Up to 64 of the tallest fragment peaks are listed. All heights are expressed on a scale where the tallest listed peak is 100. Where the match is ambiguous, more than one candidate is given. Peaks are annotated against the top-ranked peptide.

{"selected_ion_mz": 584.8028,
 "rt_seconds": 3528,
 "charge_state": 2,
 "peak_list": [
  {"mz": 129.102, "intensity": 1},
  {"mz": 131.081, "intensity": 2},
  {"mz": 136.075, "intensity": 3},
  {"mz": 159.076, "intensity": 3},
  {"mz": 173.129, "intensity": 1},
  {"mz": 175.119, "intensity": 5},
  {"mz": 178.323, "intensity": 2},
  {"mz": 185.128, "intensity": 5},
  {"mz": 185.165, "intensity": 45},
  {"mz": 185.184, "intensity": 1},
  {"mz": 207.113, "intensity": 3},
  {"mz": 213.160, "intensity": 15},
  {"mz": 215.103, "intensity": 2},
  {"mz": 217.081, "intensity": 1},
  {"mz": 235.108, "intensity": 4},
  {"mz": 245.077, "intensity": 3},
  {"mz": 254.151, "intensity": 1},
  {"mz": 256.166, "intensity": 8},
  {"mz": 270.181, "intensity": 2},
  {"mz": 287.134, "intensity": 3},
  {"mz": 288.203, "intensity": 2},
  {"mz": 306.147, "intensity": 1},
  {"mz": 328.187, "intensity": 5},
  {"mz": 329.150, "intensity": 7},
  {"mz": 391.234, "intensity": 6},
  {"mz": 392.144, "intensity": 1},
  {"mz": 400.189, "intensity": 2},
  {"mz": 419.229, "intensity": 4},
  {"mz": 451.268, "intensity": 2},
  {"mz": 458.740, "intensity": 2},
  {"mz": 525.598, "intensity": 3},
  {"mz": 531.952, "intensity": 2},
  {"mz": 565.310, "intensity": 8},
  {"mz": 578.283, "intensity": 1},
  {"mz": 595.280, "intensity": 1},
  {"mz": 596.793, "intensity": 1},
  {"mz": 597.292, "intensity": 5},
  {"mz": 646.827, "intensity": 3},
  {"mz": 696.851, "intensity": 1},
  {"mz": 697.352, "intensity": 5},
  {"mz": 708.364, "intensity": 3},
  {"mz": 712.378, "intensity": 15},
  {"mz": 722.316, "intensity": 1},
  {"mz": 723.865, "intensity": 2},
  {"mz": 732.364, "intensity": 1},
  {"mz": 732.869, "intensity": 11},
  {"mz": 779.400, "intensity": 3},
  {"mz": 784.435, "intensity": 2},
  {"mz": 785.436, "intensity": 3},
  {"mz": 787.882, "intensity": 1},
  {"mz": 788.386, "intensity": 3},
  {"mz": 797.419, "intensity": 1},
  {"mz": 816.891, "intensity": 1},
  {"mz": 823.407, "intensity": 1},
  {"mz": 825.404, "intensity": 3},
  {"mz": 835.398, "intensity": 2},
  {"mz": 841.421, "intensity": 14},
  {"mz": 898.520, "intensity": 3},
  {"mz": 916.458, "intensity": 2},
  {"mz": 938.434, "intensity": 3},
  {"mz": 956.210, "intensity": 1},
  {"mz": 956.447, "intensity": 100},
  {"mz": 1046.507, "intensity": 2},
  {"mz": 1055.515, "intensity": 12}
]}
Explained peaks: y1 175.119; y2 288.203; y3 451.268; y4 565.310; y5 712.378; y6 841.421; y7 956.447; y8 1055.515; b2 213.160; b3 328.187; y6-H2O 823.407; y7-H2O 938.434; a2 185.165; int. VD 215.103; int. DE-CO 217.081; int. DE 245.077; int. DEF 392.144; immonium Y 136.075
Putative peptide: LVDEFNYIR
Estimated confidence: confident
Could also be: -
Modified residues: none | Formula: C54H81N13O16 | Precursor error: -1.2 ppm | Intensity explained: 65% | Bonds covered: 8 of 8 | Observed mass: 1167.591 Da | Order not fixed by the main ion series: none

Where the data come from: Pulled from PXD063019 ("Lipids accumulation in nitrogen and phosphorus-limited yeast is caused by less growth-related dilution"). Organisms in this study: Yarrowia lipolytica and Rhodotorula toruloides. Conditions of this sample: strain: IFO0880; material: cells; method: label-free data-dependent acquisition, Orbitrap Fusion Lumos. The peptides come from proteins digested with trypsin. Peptides were fragmented with HCD.